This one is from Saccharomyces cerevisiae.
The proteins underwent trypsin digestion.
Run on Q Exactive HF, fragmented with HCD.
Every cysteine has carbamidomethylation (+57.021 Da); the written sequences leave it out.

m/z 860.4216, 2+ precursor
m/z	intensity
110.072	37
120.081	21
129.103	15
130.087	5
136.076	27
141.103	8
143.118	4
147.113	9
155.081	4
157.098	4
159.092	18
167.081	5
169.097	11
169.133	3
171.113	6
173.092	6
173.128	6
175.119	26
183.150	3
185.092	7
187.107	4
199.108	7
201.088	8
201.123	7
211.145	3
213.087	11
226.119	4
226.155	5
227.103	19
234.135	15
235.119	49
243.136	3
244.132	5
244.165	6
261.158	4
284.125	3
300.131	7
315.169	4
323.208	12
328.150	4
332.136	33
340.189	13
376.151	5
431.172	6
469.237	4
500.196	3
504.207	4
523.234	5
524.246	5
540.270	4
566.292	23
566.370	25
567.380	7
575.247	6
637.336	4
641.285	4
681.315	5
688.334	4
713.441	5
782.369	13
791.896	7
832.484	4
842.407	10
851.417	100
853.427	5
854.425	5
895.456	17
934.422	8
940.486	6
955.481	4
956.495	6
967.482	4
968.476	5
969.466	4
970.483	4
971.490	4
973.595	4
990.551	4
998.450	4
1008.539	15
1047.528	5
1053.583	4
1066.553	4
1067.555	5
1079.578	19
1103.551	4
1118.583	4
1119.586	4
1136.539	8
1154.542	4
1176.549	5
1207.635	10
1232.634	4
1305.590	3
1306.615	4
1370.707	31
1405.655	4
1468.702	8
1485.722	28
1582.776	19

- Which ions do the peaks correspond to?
  y1 (175.119), y4 (566.292), y5 (681.315), y6 (782.369), y7 (895.456), y8 (1008.539), y9 (1079.578), y10 (1207.635), y11 (1370.707), y12 (1485.722), y13 (1582.776), y13++ (791.896), b2 (235.119), b10 (1154.542), y12-NH3 (1468.702), b3-H2O (332.136), b10-H2O (1136.539), precursor-H2O++ (851.417), int(PD-CO) (185.092), int(PD) (213.087), int(PDY) (376.151), int(PDYQ) (504.207), int(PDYQA) (575.247), int(PDYQAL) (688.334), H immonium (110.072), Y immonium (136.076)

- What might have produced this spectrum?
  HPDYQALLTDYLDR
Est. probability: 99%
Other candidates: nothing close

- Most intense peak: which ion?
  The peak at m/z 851.417 is assigned to precursor-H2O++, which represents the whole peptide after loss of water.

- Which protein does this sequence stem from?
  Acetyl-CoA hydrolase (ACH1, P32316), residues 471 to 484.

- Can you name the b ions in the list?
  b2 and b10.